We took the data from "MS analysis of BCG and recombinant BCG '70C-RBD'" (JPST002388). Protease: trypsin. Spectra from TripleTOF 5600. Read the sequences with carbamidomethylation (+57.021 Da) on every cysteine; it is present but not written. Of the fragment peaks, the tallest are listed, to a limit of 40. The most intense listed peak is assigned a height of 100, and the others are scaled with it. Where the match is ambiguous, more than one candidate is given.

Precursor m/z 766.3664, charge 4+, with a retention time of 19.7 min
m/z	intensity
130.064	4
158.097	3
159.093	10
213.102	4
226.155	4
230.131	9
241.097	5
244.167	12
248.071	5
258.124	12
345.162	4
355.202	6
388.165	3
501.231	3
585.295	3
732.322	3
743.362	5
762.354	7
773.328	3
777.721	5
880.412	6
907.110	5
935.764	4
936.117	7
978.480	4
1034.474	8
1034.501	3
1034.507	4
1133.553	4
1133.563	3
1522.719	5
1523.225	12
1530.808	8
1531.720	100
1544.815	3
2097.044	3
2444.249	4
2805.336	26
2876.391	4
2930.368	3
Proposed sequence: WASCNIFSTQDHAAAAVVVGPHGTPDEPK (probable, 90%)
Formula: C134H200N38O43S
Theoretical neutral mass: 3061.4352 Da
Error: +0.4 ppm
Matched intensity: 41%
Cleavages seen: 13 of 28
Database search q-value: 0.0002
Observed mass: 3061.436 Da
Residues the ladder does not order: C4-N5, F7-S8, T9-A13, A14-V18, G20-P21, G23-T24, P25-E27, P28-K29
Annotated peaks:
  244.167 y2
  585.295 y5
  743.362 y7
  880.412 y8
  1034.501 y10
  1133.563 y11
  1544.815 y16
  2097.044 y21
  777.721 y23³⁺
  2444.249 y24
  2805.336 y27
  935.764 y27³⁺
  2876.391 y28
  258.124 b2
  345.162 b3
  732.322 b6
  226.155 y2-H2O
  355.202 y3-H2O
  230.131 a2
  388.165 internal-CNI
  159.093 W immonium